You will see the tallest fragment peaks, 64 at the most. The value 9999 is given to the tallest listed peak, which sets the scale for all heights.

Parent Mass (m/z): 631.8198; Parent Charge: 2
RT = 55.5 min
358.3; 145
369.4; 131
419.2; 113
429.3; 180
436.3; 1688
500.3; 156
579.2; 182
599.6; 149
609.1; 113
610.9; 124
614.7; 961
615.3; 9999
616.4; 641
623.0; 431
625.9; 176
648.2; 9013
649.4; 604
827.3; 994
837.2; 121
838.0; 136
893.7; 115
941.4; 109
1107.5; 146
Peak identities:
* 615.3 = b5
* 648.2 = y5
* 436.3 = y3
* 827.3 = b7
* 616.4 = b5 13C
* 649.4 = y5 13C
* 623.0 = p-H2O^2
* 429.3 = b3
* 500.3 = b4
* 941.4 = b8
Peptide: [TMT6plex]-GAAADPDNFR
Assignment confidence: very strong
PTMs: a TMT 6/10/11-plex tag on the N-terminus; Calculated monoisotopic mass: 1261.6254 Da; Explained intensity: 90%; Cleavages seen: 5 of 9; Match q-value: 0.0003; From protein: AAA ATPase midasin (PAPYR_4090, A0ABQ8UKG5); Residues: 4582-4591; Observed mass: 1261.625 Da; Order not shown by the fragments: G1-A3, P6-D7, F9-R10

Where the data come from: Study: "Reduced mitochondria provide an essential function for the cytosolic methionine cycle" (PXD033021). The sample was sourced from Paratrimastix pyriformis. Proteolysis was carried out with trypsin. MS/MS on Orbitrap Fusion, fragmentation by CID. Fragment m/z values are accurate only to about 0.5.